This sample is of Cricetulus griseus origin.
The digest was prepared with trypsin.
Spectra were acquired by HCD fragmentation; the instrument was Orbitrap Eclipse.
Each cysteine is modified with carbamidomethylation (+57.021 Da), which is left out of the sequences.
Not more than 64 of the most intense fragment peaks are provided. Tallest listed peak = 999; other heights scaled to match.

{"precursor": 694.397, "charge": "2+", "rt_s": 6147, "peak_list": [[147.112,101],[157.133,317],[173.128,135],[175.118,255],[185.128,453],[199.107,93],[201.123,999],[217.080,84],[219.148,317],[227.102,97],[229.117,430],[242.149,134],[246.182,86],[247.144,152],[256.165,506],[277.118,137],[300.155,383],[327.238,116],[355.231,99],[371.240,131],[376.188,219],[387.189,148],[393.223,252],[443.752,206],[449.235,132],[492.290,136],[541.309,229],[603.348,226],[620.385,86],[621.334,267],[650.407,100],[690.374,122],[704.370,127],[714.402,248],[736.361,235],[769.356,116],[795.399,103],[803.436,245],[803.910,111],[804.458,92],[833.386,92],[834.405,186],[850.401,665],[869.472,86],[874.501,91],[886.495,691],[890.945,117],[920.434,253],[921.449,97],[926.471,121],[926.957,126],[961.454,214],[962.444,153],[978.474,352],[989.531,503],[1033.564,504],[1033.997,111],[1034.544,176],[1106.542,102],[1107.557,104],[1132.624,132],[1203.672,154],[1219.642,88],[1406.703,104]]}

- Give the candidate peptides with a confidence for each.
  ALAVFPNLLTNSK (confidence 99%)

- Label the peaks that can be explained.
  147.112 -> y1 | 449.235 -> y4 | 886.495 -> y8 | 443.752 -> y8(2+) | 1033.564 -> y9 | 1132.624 -> y10 | 1203.672 -> y11 | 185.128 -> b2 | 256.165 -> b3 | 355.231 -> b4 | 869.472 -> y8-NH3 | 157.133 -> a2 | 327.238 -> a4

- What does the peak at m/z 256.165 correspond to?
  What appears at m/z 256.165 is b3, namely the first 3 residues (ALA), charge 1+.

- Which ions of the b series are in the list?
  b2, b3 and b4.

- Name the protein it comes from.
  Importin subunit alpha (Kpna2, G3HCT1), residues 336 to 348.

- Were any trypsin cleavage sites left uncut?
  No missed sites.